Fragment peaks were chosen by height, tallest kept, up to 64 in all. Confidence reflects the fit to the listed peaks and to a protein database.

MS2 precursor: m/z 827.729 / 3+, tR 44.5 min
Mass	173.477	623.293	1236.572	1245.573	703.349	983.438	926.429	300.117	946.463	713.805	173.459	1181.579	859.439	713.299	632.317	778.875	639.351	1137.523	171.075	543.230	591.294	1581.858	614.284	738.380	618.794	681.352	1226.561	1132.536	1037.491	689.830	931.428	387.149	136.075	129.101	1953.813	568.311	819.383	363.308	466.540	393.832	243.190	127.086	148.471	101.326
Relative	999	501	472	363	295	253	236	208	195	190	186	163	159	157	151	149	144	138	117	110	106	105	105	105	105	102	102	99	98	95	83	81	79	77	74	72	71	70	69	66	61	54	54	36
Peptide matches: {"GDTGPAGP(+15.99)KGEPGVP(+15.99)GESGVAGVM(+15.99)GPR": "very weak", "GDTGP(+15.99)AGPKGEPGVP(+15.99)GESGVAGVM(+15.99)GPR": "very weak"}
These differ only in where the modification sits.
Measured neutral mass: 2480.165 Da
Ions assigned, assuming the first:
| m/z | ion |
|---|---|
| 300.117 | internal P(+15.99)GE |
| 387.149 | internal P(+15.99)GES |
| 591.294 | y_13-CH4SO^2+ |
| 614.284 | y_13-H2O^2+ |
| 618.794 | b_14^2+ |
| 623.293 | y_13^2+ |
| 632.317 | y_6 |
| 639.351 | y_7-CH4SO |
| 703.349 | y_7 |
| 859.439 | y_9 |
| 946.463 | y_10 |
| 983.438 | b_11 |
| 1132.536 | y_12 |
| 1137.523 | b_13 |
| 1181.579 | y_13-CH4SO |
| 1236.572 | b_14 |
| 1245.573 | y_13 |

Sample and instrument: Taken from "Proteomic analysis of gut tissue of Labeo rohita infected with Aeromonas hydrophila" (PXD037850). The origin of the sample is Labeo rohita. The sample: material: intestine tissue; treatment: vehicle (PBS injection); time: 48 hours post infection. Proteolysis was carried out with trypsin. Acquisition: HCD on Orbitrap Fusion.